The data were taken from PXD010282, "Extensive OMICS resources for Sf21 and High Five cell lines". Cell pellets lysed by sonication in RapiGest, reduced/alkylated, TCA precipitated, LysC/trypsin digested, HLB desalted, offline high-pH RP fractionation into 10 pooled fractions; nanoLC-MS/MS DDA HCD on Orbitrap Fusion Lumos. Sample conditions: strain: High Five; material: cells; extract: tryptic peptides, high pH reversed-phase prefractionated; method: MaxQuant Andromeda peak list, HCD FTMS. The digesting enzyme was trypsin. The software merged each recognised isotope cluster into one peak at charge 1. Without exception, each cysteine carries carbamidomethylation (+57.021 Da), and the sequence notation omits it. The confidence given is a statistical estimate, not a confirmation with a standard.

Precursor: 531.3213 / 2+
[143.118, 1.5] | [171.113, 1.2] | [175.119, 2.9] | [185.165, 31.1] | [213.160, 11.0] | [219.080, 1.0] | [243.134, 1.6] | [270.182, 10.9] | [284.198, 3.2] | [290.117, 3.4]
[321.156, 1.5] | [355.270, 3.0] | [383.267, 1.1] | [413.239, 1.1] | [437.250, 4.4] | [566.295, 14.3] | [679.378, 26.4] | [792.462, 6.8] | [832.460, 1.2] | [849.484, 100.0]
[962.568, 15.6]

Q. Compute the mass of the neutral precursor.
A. Multiplying (m/z − 1.00728) by 2 gives a neutral mass of 1060.628 Da.

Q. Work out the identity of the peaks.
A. internal-LG-CO 143.118 | internal-LG 171.113 | y1 175.119 | a2 185.165 | b2 213.160 | internal-LE 243.134 | b3 270.182 | internal-LGL 284.198 | y2-NH3 321.156 | a4 355.270 | b4 383.267 | internal-GLLE 413.239 | y3 437.250 | y4 566.295 | y5 679.378 | y6 792.462 | y7-NH3 832.460 | y7 849.484 | y8 962.568

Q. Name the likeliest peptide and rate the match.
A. VLGLLEVYR
Posterior probability: 99%

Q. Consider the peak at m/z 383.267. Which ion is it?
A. At m/z 383.267 the ion is b4, which denotes the first 4 residues (VLGL), charge 1+.

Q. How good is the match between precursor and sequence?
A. Calculated m/z 531.3213 implies an error of 0.0 ppm.

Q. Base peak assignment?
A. The peak at m/z 849.484 is assigned to y7, which represents the last 7 residues (GLLEVYR), charge 1+.

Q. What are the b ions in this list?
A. b2, b3 and b4.